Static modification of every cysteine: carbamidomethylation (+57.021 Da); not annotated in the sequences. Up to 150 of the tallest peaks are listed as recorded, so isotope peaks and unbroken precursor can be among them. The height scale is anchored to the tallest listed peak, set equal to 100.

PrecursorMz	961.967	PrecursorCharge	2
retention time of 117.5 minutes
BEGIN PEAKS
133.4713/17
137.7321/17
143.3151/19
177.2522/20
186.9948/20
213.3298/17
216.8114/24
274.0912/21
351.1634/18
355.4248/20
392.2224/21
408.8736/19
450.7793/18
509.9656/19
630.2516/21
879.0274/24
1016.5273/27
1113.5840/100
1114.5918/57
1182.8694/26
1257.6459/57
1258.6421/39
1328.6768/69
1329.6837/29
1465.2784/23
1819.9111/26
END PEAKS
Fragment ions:
* 1016.53 = y8
* 1113.58 = y9
* 1114.59 = y9+i
* 1257.65 = y11
* 1258.64 = y11+i
* 1328.68 = y12
* 1329.68 = y12+i
Suggested sequence: VTCSFAGSPPVVSCWIR - good
Mods: only the fixed ones; Intensity explained: 49%; Protein: Myosin, light chain kinase 5 (mylk5, A0A671XSJ6); Organism: Sparus aurata; Observed mass: 1921.919 Da

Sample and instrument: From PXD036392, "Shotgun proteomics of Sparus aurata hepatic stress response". organism=Sparus aurata. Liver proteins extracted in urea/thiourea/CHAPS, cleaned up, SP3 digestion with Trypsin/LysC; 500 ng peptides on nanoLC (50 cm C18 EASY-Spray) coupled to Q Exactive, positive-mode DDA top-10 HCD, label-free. Sample details: material: liver; trial: net handling; time: 45 days. The peptides come from proteins digested with trypsin. Analysis was carried out on Q Exactive.